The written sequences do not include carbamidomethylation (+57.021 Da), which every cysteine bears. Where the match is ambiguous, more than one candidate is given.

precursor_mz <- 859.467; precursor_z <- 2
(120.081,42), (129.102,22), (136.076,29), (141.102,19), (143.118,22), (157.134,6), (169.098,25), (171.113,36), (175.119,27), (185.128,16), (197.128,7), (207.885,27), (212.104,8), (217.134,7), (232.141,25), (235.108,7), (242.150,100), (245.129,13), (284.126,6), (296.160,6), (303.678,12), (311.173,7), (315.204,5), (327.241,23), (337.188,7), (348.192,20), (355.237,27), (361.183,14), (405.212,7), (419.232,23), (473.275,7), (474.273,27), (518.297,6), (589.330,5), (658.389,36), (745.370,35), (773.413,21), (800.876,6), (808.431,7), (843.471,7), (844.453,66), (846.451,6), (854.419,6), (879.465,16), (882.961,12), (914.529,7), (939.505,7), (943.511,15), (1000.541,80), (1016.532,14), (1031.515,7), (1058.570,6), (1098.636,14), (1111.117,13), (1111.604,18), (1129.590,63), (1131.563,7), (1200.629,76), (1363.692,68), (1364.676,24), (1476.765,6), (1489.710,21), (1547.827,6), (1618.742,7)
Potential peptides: {"AVALYAEGVADAILEGR": "confident, 99%"}
Chemical formula: C76H124N20O25; Bond coverage: 15 of 16; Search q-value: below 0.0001; Measured neutral mass: 1716.919 Da; Order taken from the database: A1-V2
Ion assignments: Imm-Y at 136.076; a2 at 143.118; AL-CO internal at 157.134; b2 at 171.113; y1 at 175.119; AL internal at 185.128; y2 at 232.141; YA internal at 235.108; b3 at 242.150; a4 at 327.241; ALY internal at 348.192; b4 at 355.237; y3 at 361.183; ALYA internal at 419.232; y4 at 474.273; b5 at 518.297; b6 at 589.330; y6 at 658.389; y7 at 773.413; y8 at 844.453; y9 at 943.511; y10 at 1000.541; y11 at 1129.590; b12 at 1131.563; y12 at 1200.629; y13 at 1363.692; y14 at 1476.765; y15 at 1547.827

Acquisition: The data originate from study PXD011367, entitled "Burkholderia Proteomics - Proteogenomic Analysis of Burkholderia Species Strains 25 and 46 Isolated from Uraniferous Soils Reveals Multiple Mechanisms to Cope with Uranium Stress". The origin of the sample is Burkholderia sp. H5.7(2011). Recorded for this sample: strain: SRS-46; genome: SAMN08567954; material: cells; treatment: untreated (no uranium); dose: 0 µM uranium; time: 1 day; medium: 4 M medium with 0.04% yeast extract. Proteins were subjected to digestion with trypsin. Recorded on Q Exactive.